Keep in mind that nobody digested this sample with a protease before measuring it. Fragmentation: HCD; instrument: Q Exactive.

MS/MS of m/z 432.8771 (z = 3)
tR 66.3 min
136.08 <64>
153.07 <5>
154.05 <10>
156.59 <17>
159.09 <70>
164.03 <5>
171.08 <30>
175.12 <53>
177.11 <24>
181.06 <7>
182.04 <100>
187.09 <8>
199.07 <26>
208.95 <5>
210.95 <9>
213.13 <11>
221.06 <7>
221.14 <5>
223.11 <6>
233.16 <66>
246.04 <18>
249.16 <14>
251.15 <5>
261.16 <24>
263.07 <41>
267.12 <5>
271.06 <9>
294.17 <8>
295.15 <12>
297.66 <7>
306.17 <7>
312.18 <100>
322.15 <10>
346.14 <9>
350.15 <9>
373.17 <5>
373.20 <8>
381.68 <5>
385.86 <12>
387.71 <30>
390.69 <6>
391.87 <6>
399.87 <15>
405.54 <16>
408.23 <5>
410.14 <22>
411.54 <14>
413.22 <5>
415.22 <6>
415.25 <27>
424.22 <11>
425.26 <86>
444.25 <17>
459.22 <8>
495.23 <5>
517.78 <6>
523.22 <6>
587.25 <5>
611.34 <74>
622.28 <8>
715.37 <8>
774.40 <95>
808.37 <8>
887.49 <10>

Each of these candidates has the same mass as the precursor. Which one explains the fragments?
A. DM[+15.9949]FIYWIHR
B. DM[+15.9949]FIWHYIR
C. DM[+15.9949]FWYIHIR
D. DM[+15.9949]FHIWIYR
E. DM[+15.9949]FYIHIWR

It's A: DM[+15.9949]FIYWIHR. Count of matched b and y ions: 15 for A, 9 for B, 8 for C, 6 for D and 8 for E.

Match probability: 0.99
Annotation: 175.12 [y1] | 312.18 [y2] | 156.59 [y2^2+] | 425.26 [y3] | 213.13 [y3^2+] | 611.34 [y4] | 306.17 [y4^2+] | 774.40 [y5] | 387.71 [y5^2+] | 887.49 [y6] | 444.25 [y6^2+] | 517.78 [y7^2+] | 263.07 [b2] | 410.14 [b3] | 523.22 [b4] | 294.17 [y2-H2O] | 295.15 [y2-NH3] | 408.23 [y3-NH3] | 297.66 [y4-NH3^2+] | 199.07 [b2-CH4SO] | 346.14 [b3-CH4SO] | 459.22 [b4-CH4SO] | 622.28 [b5-CH4SO] | 808.37 [b6-CH4SO] | 495.23 [a4] | 411.54 [parent-CH4SO^3+] | 233.16 [internal FI-CO] | 251.15 [internal IH] | 261.16 [internal FI] | 322.15 [internal YW-CO] | 350.15 [internal YW] | 424.22 [internal FIY] | 136.08 [immonium Y] | 159.09 [immonium W]